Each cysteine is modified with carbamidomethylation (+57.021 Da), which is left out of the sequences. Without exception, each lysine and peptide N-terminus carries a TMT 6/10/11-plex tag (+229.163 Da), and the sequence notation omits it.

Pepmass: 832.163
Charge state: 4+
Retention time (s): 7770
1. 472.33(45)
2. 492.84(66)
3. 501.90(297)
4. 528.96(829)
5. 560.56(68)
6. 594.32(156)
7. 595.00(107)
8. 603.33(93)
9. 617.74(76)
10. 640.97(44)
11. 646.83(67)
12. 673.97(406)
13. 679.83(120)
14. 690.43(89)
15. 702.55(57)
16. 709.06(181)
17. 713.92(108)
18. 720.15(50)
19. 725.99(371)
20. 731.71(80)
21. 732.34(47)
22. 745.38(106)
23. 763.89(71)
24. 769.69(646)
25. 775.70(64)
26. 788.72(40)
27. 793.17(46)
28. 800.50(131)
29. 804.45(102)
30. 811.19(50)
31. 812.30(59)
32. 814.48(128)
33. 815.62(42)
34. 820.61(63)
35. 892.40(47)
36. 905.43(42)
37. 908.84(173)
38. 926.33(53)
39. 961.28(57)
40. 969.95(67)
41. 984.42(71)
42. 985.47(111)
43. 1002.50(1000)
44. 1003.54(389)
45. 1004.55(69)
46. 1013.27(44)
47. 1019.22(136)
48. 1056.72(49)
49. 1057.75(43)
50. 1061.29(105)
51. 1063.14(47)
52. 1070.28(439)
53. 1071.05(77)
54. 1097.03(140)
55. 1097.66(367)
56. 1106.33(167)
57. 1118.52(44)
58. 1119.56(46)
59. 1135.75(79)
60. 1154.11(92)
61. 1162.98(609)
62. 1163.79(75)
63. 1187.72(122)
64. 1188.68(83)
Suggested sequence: VFPQAGNLMPM(ox)GPGHASVSSLPTNSGQQDR
Confidence in the match: fairly confident, 90%
Mods: oxidation on M11; Formula: C138[13C]4H226N41[15N]O46S2; Theoretical neutral mass: 3324.6182 Da; Bonds covered: 9 of 29; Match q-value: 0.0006; Measured neutral mass: 3324.623 Da; Residues whose order the peaks leave open: V1-L8, P10-V18, G26-R30
Peak assignments:
m/z 603.33: y(5)
m/z 690.43: y(6)
m/z 804.45: y(7)
m/z 905.43: y(8)
m/z 1002.50: y(9)
m/z 501.90: y(9)²⁺
m/z 1070.28: y(21)²⁺
m/z 713.92: y(21)³⁺
m/z 1135.75: y(22)²⁺
m/z 1056.72: b(8)
m/z 528.96: b(8)²⁺
m/z 1187.72: b(9)
m/z 1019.22: b(18)²⁺
m/z 1106.33: b(20)²⁺
m/z 1162.98: b(21)²⁺
m/z 984.42: y(9)-H2O
m/z 985.47: y(9)-NH3
m/z 1097.03: b(20)-H2O²⁺
m/z 1003.54: y(9) isotope
m/z 1188.68: b(9) isotope

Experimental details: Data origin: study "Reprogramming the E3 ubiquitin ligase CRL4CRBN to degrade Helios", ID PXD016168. The biological material was derived from Homo sapiens. Sample details: run type: fraction series; strain: Jurkat; material: cells; health: T-cell acute lymphoblastic leukemia cell line; time: 4 hours; tmt channels: vehicle (DMSO) x3, ALV1 1 µM, ALV2 1 µM; fraction: 24. Cleaved with trypsin. Instrument: Orbitrap Fusion Lumos, CID. MS2 resolution: low (0.5 m/z tolerance).